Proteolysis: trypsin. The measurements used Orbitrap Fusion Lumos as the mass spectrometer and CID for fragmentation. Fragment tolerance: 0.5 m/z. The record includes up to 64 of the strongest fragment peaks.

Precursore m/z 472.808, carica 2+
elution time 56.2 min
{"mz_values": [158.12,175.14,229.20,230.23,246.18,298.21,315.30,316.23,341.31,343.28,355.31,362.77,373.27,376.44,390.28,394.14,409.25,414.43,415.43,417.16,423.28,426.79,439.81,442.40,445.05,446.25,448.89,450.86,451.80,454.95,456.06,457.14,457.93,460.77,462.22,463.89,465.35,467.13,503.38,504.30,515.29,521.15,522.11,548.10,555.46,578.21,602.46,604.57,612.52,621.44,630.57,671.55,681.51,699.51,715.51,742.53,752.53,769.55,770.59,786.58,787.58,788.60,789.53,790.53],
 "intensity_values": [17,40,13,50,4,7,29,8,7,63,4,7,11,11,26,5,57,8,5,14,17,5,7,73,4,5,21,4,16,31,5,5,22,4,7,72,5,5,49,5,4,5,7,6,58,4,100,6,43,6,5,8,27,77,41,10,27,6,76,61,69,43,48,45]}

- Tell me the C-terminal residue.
  That is arginine (R).

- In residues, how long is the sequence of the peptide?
  7 residues.

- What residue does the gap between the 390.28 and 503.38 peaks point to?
  Taking the difference yields 113.10, in agreement with leucine or isoleucine (L/I), residue mass 113.08.

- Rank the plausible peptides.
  {"[TMT6plex]-LVLGSAR": 0.99}

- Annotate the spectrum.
  602.46 y6+, 699.51 b5+, 770.59 b6+, 442.40 b2+, 463.89 prec-H2O++, 343.28 b1+, 555.46 b3+, 503.38 y5+, 612.52 b4+, 175.14 y1+, 315.30 a1+ or y3-H2O+, 681.51 b5-H2O+, 752.53 b6-H2O+, 390.28 y4+, 158.12 y1-NH3+, 229.20 y2-NH3+, 373.27 y4-NH3+, 742.53 a6+, 671.55 a5+, 414.43 a2+, 504.30 y5+ isotope, 246.18 y2+

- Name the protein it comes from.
  Periodic tryptophan protein 1 homolog (PWP1, Q13610), residues 476 to 482.

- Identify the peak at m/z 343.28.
  m/z 343.28 corresponds to b1+, i.e. the first residue (L), charge 1+.

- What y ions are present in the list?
  y1, y2, y4, y5 and y6.

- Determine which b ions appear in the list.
  b1, b2, b3, b4, b5 and b6.